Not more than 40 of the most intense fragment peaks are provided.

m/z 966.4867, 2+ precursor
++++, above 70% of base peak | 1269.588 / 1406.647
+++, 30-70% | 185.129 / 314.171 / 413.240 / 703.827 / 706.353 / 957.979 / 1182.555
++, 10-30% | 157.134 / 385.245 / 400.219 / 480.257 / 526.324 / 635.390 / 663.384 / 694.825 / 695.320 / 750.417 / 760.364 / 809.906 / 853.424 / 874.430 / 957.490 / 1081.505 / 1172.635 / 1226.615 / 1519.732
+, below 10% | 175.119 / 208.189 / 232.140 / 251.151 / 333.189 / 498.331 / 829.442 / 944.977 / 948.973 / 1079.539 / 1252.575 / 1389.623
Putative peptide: AIEVLHSTNNFPEFTGR
Chance of being right: 0.99
Chemical formula: C86H130N24O27; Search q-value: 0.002; Neutral mass: 1930.959 Da; Order not fixed by the main ion series: A1-I2, P12-E13
Peak labels: 175.119 -> y1 | 232.140 -> y2 | 333.189 -> y3 | 480.257 -> y4 | 706.353 -> y6 | 853.424 -> y7 | 1081.505 -> y9 | 1182.555 -> y10 | 1269.588 -> y11 | 1406.647 -> y12 | 703.827 -> y12^2+ | 1519.732 -> y13 | 760.364 -> y13^2+ | 809.906 -> y14^2+ | 874.430 -> y15^2+ | 185.129 -> b2 | 314.171 -> b3 | 413.240 -> b4 | 526.324 -> b5 | 663.384 -> b6 | 750.417 -> b7 | 1079.539 -> b10 | 1226.615 -> b11 | 1389.623 -> y12-NH3 | 694.825 -> y12-H2O^2+ | 695.320 -> y12-NH3^2+ | 157.134 -> a2 | 385.245 -> a4 | 498.331 -> a5 | 635.390 -> a6 | 957.979 -> precursor-NH3^2+ | 251.151 -> int LH

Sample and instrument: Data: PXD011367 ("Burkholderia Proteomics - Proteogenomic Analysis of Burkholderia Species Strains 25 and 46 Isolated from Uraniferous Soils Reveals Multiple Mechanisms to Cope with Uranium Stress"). Sample from Burkholderia sp. H5.7(2011). Digested with trypsin. Acquisition instrument: Q Exactive.